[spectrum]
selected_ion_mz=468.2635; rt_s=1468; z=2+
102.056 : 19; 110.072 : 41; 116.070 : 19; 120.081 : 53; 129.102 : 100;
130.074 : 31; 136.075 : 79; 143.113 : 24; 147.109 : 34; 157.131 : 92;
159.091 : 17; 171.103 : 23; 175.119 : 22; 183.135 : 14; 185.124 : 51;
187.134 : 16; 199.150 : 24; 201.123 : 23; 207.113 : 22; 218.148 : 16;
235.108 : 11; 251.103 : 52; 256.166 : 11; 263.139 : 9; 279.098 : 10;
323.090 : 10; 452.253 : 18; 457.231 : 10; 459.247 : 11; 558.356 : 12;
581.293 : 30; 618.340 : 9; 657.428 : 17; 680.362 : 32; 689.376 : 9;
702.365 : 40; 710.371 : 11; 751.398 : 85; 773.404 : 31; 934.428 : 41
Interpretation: ALAVESFAK
Chance of being right: 99%
Runners-up: none close
Modifications: none
Calculated monoisotopic mass: 934.5124 Da
Precursor mass error: +0.1 ppm
Residues the ladder does not order: A1-L2, S6-F7, A8-K9
Fragment matches:
218.148,y2+
452.253,y4+
581.293,y5+
680.362,y6+
751.398,y7+
256.166,b3+
129.102,y1-H2O+
201.123,y2-NH3+
102.056,immonium E
120.081,immonium F

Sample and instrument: Digested with trypsin.